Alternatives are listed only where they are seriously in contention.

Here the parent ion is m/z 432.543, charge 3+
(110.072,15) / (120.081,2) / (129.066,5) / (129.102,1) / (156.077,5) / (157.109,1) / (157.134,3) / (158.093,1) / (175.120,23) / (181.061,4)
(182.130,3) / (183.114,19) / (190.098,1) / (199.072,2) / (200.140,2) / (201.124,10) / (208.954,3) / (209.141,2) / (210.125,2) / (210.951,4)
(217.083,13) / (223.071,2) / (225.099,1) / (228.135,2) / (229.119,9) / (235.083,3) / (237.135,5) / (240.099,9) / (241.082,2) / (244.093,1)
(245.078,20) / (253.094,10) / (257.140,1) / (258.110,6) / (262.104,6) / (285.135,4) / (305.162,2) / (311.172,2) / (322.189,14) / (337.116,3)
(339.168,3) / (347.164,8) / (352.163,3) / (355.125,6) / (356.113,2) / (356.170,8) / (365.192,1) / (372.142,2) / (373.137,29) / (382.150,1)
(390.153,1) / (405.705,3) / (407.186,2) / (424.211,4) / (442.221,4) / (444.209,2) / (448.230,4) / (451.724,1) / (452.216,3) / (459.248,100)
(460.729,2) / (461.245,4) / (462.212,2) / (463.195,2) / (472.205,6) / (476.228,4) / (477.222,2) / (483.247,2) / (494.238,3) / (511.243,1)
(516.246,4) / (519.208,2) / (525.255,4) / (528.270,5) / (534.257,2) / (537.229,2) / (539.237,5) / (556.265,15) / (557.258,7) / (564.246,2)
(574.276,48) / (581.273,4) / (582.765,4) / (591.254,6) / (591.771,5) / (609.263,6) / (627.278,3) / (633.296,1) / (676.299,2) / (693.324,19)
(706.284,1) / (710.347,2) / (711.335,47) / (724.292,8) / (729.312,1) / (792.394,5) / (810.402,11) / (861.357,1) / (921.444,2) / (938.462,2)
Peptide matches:
#1 IDEQVHN[Deamidated]HFR [0.99]
Modified residues: deamidation on N7; Theoretical neutral mass: 1294.6054 Da; Matched intensity: 69%; Observed mass: 1294.607 Da
Peaks accounted for: y1 +R 175.120; y2 +F 322.189; y3 +H 459.248; y4 +N[Deamidated] 574.276; y5 +H 711.335; y5++ 356.170; y6 +V 810.402; y6++ 405.705; y7 +Q 938.462; y8++ +E 534.257; y9++ +D 591.771; b2 +ID 229.119; y1-H2O 157.109; y1-NH3 158.093; y2-NH3 305.162; y3-NH3 442.221; y4-H2O 556.265; y7-NH3 921.444; y8-H2O++ 525.255; y9-H2O++ 582.765; a2 201.124; QV-CO internal 200.140; VH-CO internal 209.141; DE-CO internal 217.083; HN[Deamidated]-CO internal 225.099; QV internal 228.135; VH internal 237.135; EQ-H2O internal 240.099; DE internal 245.078; HN[Deamidated] internal 253.094; HF-CO internal 257.140; EQ internal 258.110; HF internal 285.135; VHN[Deamidated] internal 352.163; DEQ-H2O internal 355.125; QVH internal 365.192; DEQ internal 373.137; HN[Deamidated]H internal 390.153; DEQV internal 472.205; EQVH internal 494.238; immonium H 110.072; immonium F 120.081

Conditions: The sample under study is from Homo sapiens. Cleavage enzyme: trypsin. Acquired with HCD fragmentation.